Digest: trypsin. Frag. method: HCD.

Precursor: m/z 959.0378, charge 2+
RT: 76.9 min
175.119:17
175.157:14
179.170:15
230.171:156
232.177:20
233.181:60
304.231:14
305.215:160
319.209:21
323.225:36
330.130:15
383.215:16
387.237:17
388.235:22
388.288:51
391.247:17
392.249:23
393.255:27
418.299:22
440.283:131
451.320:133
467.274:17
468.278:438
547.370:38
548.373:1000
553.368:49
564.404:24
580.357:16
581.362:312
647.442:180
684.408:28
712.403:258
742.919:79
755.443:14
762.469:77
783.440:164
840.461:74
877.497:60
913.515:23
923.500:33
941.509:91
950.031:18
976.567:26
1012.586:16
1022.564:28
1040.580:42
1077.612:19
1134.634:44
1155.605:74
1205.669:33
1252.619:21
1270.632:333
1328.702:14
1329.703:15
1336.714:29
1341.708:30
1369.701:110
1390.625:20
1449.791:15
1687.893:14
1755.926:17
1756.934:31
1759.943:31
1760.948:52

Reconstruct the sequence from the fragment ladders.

From precursor m/z 959.0378 and charge 2+, the neutral mass comes to 1916.061 Da.

Here is the y series, read from the C-terminus and starting from water plus a proton (19.018):
y1 451.320: +432.302 = K(+304.21)
y2 548.373: +97.053 = P
y3 647.442: +99.069 = V
y4 762.469: +115.027 = D
y5 877.497: +115.028 = D
y6 976.567: +99.070 = V
y7 1077.612: +101.045 = T
y8 1134.634: +57.022 = G
y9 1205.669: +71.035 = A
y10 1336.714: +131.045 = M
y11 1449.791: +113.077 = L/I
Delta mass, final y ion to intact peptide (MH+): 467.28 = Y with the terminal +304.21

Stepping through the b ions from the N-terminus, beginning from a proton (1.007):
b1 468.278: +467.271 = Y with the terminal +304.21
b2 581.362: +113.084 = L/I
b3 712.403: +131.041 = M
b4 783.440: +71.037 = A
b5 840.461: +57.021 = G
b6 941.509: +101.048 = T
b7 1040.580: +99.071 = V
b8 1155.605: +115.025 = D
b9 1270.632: +115.027 = D
b10 1369.701: +99.069 = V
How far from the last b ion to MH+ minus water? 529.36 = tentatively K(+304.21) + P, order unknown

The match is the peptide [+304.2071]-YIMAGTVDDVPK[+304.2071]. Its calculated mass is 1916.057 Da. Telling L from I takes more than these masses.

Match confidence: 99%
Fragment matches: tag ion at 305.22, int. VDD at 330.13, a1 at 440.28, y1 at 451.32, b1 at 468.28, y2 at 548.37, a2 at 553.37, b2 at 581.36, y3 at 647.44, a3 at 684.41, b3 at 712.40, a4 at 755.44, y4 at 762.47, b4 at 783.44, b5 at 840.46, y5 at 877.50, a6 at 913.52, b6-H2O at 923.50, b6 at 941.51, prec-H2O++ at 950.03, y6 at 976.57, a7 at 1012.59, b7-H2O at 1022.56, b7 at 1040.58, y7 at 1077.61, y8 at 1134.63, b8 at 1155.61, y9 at 1205.67, b9-H2O at 1252.62, b9 at 1270.63, y10 at 1336.71, a10 at 1341.71, b10 at 1369.70, y11 at 1449.79